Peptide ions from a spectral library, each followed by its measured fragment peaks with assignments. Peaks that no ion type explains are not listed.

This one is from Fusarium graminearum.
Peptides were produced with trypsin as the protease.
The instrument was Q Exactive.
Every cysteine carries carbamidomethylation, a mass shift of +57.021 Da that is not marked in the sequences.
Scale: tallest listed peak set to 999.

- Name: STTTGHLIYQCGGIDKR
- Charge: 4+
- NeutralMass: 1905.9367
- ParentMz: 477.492
{133.043, 101} imm. C(cam)
{136.076, 428} imm. Y
{161.093, 237} a2
{171.077, 60} b2-H2O
{175.119, 221} y1
{189.087, 162} b2
{195.088, 86} GH internal
{292.130, 126} YQ internal
{296.136, 96} TGH internal
{303.215, 999} y2
{308.173, 101} GHL internal
{323.189, 93} y6^2
{397.184, 92} TTGH internal
{403.202, 85} y7^2
{409.220, 91} TGHL internal
{418.242, 197} y3
{458.230, 82} y8-H2O^2
{458.721, 151} y8-NH3^2
{531.327, 62} y4
{548.765, 168} y9^2
{588.348, 238} y5
{645.370, 655} y6
{661.851, 63} y11^2
{788.372, 61} y7-NH3
{805.400, 596} y7
{916.434, 165} y8-NH3
{933.459, 133} y8
{1096.525, 113} y9
Match confidence: 0.99

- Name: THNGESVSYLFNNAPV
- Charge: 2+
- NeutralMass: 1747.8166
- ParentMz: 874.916
{136.076, 73} imm. Y
{215.140, 999} y2
{229.094, 46} NN internal
{239.115, 174} b2
{262.119, 36} FN internal
{286.177, 56} y3
{300.130, 68} NNA internal
{353.157, 47} b3
{376.161, 38} FNN internal
{447.200, 34} FNNA internal
{539.219, 97} b5
{626.251, 50} b6
{707.319, 92} b7-H2O
{725.324, 90} b7
{767.851, 34} b14^2
{794.345, 83} b8-H2O
{812.354, 81} b8
{920.448, 48} y8-NH3
{957.404, 96} b9-H2O
{975.424, 117} b9
{1060.504, 35} a10
{1088.504, 164} b10
{1235.571, 86} b11
{1463.667, 35} b13
{1464.674, 36} b13+i
{1506.696, 33} a14
{1517.673, 54} b14-NH3
{1534.711, 92} b14
{1535.703, 101} b14+i
Match confidence: 0.99

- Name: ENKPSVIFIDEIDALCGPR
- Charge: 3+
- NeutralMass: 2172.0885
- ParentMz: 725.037
{175.119, 72} y1
{213.160, 58} VI internal
{229.118, 81} ID internal
{233.166, 154} IF-CO internal
{245.077, 138} DE internal
{261.160, 95} IF internal
{284.160, 60} PSV internal
{312.164, 54} y3-NH3
{329.194, 220} y3
{358.161, 77} IDE internal
{376.188, 111} FID internal
{397.244, 70} PSVI internal
{489.224, 310} y4
{602.309, 275} y5
{637.333, 134} b6-H2O
{655.347, 85} b6
{673.345, 440} y6
{750.417, 167} b7-H2O
{768.427, 193} b7
{788.374, 999} y7
{897.487, 99} b8-H2O
{901.459, 378} y8
{915.495, 245} b8
{1030.498, 236} y9
{1143.604, 72} b10
{1145.529, 460} y10
{1258.605, 65} y11
{1272.647, 71} b11
{1273.655, 76} b11+i
Match confidence: 0.99